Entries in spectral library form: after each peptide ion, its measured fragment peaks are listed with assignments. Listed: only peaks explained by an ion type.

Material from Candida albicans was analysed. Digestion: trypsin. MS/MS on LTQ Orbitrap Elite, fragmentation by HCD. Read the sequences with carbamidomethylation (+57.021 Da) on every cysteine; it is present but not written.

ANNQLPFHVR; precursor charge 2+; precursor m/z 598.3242
<peaks>
101.072 = 4% imm Q
110.072 = 12% imm H
120.082 = 12% imm F
158.093 = 5% a2
169.062 = 6% b2-17
175.120 = 32% y1
186.089 = 18% b2
274.189 = 6% y2
283.104 = 11% b3-17
300.132 = 10% b3
328.190 = 4% y5^2+
356.194 = 3% internal NQL
357.154 = 5% internal NNQ
382.190 = 4% internal PFH
394.223 = 3% y3-17
411.164 = 6% b4-17
411.250 = 7% y3
428.192 = 8% b4
524.250 = 16% b5-17
541.275 = 3% b5
558.320 = 5% y4
655.371 = 100% y5
768.455 = 27% y6
896.507 = 6% y7
1010.553 = 6% y8
1021.524 = 5% b9
</peaks>
Probability: 0.99

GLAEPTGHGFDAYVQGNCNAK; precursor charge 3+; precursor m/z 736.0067
<peaks>
101.072 = 12% imm Q
102.056 = 11% imm E
110.072 = 68% imm H
120.082 = 28% imm F
129.103 = 57% y1-18
130.087 = 13% y1-17
136.077 = 100% imm Y
143.119 = 47% a2
147.114 = 28% y1
171.114 = 49% b2
173.093 = 10% internal AE-28
185.131 = 6% internal LA
187.073 = 5% internal DA
201.088 = 24% internal AE
201.124 = 9% y2-17
218.152 = 5% y2
228.136 = 9% internal VQ
242.152 = 34% b3
332.197 = 6% y3
371.199 = 6% b4
492.229 = 6% y4
663.292 = 30% y6
774.324 = 20% y7-17
791.349 = 22% y7
890.423 = 11% y8
909.914 = 6% y17-17^2+
918.422 = 19% y17^2+
1153.521 = 8% b12
1316.601 = 10% b13
</peaks>
Probability: 0.99

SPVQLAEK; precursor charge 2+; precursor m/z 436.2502
<peaks>
101.072 = 12% imm Q
102.056 = 27% imm E
129.103 = 100% y1-18
130.087 = 61% y1-17
147.114 = 82% y1
157.098 = 63% a2
167.082 = 8% b2-18
185.093 = 46% b2
258.146 = 17% y2-18
266.151 = 9% b3-18
276.155 = 14% y2
284.163 = 6% b3
313.188 = 9% internal QLA
325.189 = 21% internal PVQ
347.195 = 24% y3
392.734 = 37% y7^2+
460.281 = 24% y4
570.328 = 13% y5-18
571.315 = 26% y5-17
588.340 = 35% y5
687.408 = 45% y6
</peaks>
Probability: 0.99

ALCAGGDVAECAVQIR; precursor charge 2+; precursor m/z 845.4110
<peaks>
101.072 = 33% imm Q
102.056 = 18% imm E
133.044 = 100% imm C(cam)
157.135 = 44% a2
158.093 = 17% y1-17
175.120 = 61% y1
185.130 = 45% b2
288.204 = 23% y2
345.160 = 41% b3
416.266 = 30% y3
746.405 = 37% y6
875.446 = 35% y7
946.482 = 81% y8
1045.548 = 42% y9
1160.583 = 23% y10
1217.604 = 37% y11
1274.625 = 99% y12
1345.674 = 58% y13
</peaks>
Probability: 0.99

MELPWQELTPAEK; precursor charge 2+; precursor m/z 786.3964
<peaks>
101.072 = 4% imm Q
102.056 = 3% imm E
104.054 = 17% imm M
129.103 = 8% y1-18
130.087 = 6% y1-17
141.103 = 3% internal PA-28
147.114 = 11% y1
159.093 = 14% imm W
169.098 = 5% internal PA
173.093 = 2% internal AE-28
183.150 = 4% internal LP-28
187.145 = 16% internal LT-28
197.129 = 2% internal LT-18
201.088 = 2% internal AE
211.145 = 3% internal LP
215.141 = 7% internal LT
225.125 = 2% internal EL-18
233.097 = 49% a2
243.135 = 3% internal EL
256.146 = 30% internal PW-28
258.146 = 9% y2-18
261.092 = 100% b2
270.147 = 2% internal TPA
276.158 = 10% y2
284.141 = 34% internal PW
298.144 = 9% internal PAE
315.147 = 5% internal WQ
347.195 = 6% y3
371.195 = 4% internal QEL
374.177 = 11% b3
397.226 = 2% internal LPW
399.192 = 2% internal TPAE
412.201 = 22% internal PWQ
426.236 = 3% y4-18
444.248 = 65% y4
527.284 = 3% y5-18
541.245 = 13% internal PWQE
542.774 = 3% y9-17^2+
545.297 = 18% y5
551.285 = 3% y9^2+
591.302 = 3% y10-17^2+
599.812 = 29% y10^2+
654.329 = 9% internal PWQEL
656.358 = 5% y11^2+
658.386 = 10% y6
755.378 = 11% internal PWQELT
769.407 = 3% y7-18
897.465 = 3% y8-18
898.459 = 14% y8-17
915.482 = 24% y8
1101.567 = 12% y9
1181.588 = 3% y10-17
1198.617 = 34% y10
</peaks>
Probability: 0.99

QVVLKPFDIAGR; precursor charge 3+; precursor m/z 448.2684
<peaks>
101.072 = 15% a1
120.082 = 100% imm F
158.094 = 11% y1-17
175.120 = 50% y1
200.140 = 13% a2
210.125 = 18% b2-18
228.136 = 8% b2
232.141 = 6% y2
303.179 = 27% y3
309.194 = 12% b3-18
388.212 = 12% y7^2+
416.263 = 27% y4
452.257 = 6% y8^2+
531.290 = 22% y5
678.361 = 15% y6
775.414 = 55% y7
</peaks>
Probability: 0.99